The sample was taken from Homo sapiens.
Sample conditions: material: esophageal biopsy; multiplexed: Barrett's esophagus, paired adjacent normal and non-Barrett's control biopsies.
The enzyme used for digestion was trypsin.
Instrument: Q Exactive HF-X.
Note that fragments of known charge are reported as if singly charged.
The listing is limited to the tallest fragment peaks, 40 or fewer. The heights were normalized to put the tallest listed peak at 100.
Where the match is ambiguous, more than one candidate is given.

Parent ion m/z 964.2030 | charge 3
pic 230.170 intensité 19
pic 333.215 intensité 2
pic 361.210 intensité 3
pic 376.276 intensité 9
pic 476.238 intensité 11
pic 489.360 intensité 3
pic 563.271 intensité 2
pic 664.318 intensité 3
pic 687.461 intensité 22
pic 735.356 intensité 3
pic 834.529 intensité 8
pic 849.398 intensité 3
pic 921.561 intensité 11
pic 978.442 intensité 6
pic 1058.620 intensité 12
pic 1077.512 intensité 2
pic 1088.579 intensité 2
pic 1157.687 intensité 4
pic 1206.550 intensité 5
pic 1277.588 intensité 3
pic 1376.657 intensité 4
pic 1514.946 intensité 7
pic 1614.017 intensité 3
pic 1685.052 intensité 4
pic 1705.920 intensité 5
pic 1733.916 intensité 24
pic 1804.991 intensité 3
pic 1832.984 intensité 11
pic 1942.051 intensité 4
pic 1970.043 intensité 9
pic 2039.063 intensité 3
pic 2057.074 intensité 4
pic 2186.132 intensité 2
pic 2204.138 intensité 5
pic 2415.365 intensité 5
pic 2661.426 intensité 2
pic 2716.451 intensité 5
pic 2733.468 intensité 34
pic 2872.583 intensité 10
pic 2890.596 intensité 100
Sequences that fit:
  (tmt)-MDSTANEVEAVK(tmt)VHSFPTLK(tmt) (firm)
Theoretical neutral mass: 2889.5879 Da
Intensity explained: 86%
Cleavages seen: 18 of 19
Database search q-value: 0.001
Species: Homo sapiens
Observed mass: 2889.587 Da
Explained peaks: 230.170: whole tag, 333.215: a1, 361.210: b1, 376.276: y1, 476.238: b2, 489.360: y2, 563.271: b3, 664.318: b4, 687.461: y4, 735.356: b5, 834.529: y5, 849.398: b6, 921.561: y6, 978.442: b7, 1058.620: y7, 1077.512: b8, 1157.687: y8, 1206.550: b9, 1277.588: b10, 1376.657: b11, 1514.946: y9, 1614.017: y10, 1685.052: y11, 1705.920: a12, 1733.916: b12, 1804.991: a13, 1832.984: b13, 1942.051: a14, 1970.043: b14, 2039.063: b15-H2O, 2057.074: b15, 2186.132: b16-H2O, 2204.138: b16, 2415.365: y18, 2890.596: p